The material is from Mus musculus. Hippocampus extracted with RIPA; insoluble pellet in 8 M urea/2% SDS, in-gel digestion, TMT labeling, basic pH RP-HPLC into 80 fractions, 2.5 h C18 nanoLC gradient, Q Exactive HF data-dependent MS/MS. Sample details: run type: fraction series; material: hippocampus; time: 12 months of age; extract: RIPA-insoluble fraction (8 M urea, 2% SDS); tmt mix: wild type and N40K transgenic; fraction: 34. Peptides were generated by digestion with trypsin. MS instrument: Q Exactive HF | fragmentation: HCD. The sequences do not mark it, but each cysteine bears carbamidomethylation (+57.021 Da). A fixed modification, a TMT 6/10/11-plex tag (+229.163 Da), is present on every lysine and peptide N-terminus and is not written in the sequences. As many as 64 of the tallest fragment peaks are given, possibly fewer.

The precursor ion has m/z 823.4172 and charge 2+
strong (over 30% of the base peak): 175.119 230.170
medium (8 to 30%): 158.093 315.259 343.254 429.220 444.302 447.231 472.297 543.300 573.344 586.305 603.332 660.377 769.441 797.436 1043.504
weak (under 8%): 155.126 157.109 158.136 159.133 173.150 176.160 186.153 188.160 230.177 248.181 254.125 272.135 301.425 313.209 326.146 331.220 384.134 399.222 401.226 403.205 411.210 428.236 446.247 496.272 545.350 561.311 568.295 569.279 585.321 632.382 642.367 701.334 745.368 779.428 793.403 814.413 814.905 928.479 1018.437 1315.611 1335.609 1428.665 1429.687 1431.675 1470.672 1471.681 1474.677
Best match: IETSHMDGTNRR (confidence 99%)
Mods: only the fixed ones
Formula: C63[13C]4H113N22[15N]O23S
Intensity explained: 74%
Backbone bonds with an ion: 9 of 11
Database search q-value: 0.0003
Protein match: Nidogen-1 (Nid1, P10493)
Location: 1088-1099
Protein's organism: Mus musculus
Measured neutral mass: 1644.820 Da
Residues whose order the peaks leave open: G8-N10
Peak annotations:
175.119  y1
331.220  y2
603.332  y5
343.254  b1
472.297  b2
573.344  b3
660.377  b4
797.436  b5
928.479  b6
1043.504  b7
1315.611  b10
157.109  y1-H2O
158.093  y1-NH3
313.209  y2-H2O
428.236  y3-NH3
585.321  y5-H2O
586.305  y5-NH3
701.334  y6-NH3
642.367  b4-H2O
779.428  b5-H2O
315.259  a1
444.302  a2
545.350  a3
632.382  a4
769.441  a5
814.413  precursor-H2O 2+
814.905  precursor-NH3 2+
326.146  int(TSH)
384.134  int(HMD)
429.220  int(GTNR)
230.170  intact tag